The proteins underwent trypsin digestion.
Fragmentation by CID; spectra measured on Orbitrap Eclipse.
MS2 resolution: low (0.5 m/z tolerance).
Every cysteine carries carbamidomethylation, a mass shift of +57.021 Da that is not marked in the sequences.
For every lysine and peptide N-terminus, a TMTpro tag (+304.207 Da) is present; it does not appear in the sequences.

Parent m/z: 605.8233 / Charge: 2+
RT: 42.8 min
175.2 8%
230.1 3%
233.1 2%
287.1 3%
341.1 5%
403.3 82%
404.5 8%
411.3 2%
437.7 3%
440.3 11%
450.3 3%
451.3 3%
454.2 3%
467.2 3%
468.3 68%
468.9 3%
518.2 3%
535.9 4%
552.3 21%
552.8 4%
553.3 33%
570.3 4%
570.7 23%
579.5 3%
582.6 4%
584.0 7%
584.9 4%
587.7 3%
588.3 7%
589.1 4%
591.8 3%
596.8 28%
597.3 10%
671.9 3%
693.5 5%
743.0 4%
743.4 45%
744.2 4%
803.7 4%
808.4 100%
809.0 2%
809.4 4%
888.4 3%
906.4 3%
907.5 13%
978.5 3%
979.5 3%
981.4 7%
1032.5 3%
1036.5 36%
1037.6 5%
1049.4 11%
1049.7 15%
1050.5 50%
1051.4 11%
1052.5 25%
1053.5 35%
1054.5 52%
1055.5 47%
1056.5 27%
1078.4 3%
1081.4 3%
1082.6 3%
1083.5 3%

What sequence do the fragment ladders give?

Precursor at m/z 605.8233 and 2+, hence neutral mass 1209.632 Da.

y series, C-terminal residue first, counted from water plus a proton (19.018):
y1 175.2: +156.2 = R
y3 403.3: +228.1 = a gap that may be D + L/I, or E + V, or M + P, or N + N (this step gives no order)
y4 518.2: +114.9 = D
y6 743.4: +225.2 = a gap that may be P + Q (this step gives no order)
End of the y ladder to MH+: 467.2 = Y with the terminal +304.21

Here is the b series, read from the N-terminus and starting from a proton (1.007):
b1 468.3: +467.3 = Y with the terminal +304.21
b3 693.5: +225.2 = a gap that may be P + Q (this step gives no order)
b4 808.4: +114.9 = D
b5 907.5: +99.1 = V
b6 1036.5: +129.0 = E
Step from the final b ion to the whole peptide (MH+ - H2O): 156.1 = R

The steps fix Y[225.2 Da]DVER, where a mass stands for residues that they leave open.

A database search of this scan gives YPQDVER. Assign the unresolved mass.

- PQ: calculated 225.111, observed 225.2
Its calculated mass is 1209.631 Da, and the precursor gives 1209.632.

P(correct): 0.95
Fragment annotation:
- y1, 175.2
- y3, 403.3
- y4, 518.2
- y6, 743.4
- b1, 468.3
- b3, 693.5
- b4, 808.4
- b5, 907.5
- b6, 1036.5
- y2-17, 287.1
- a1, 440.3
- prec-18(2+), 596.8
- y6 isotope, 744.2
- b6 isotope, 1037.6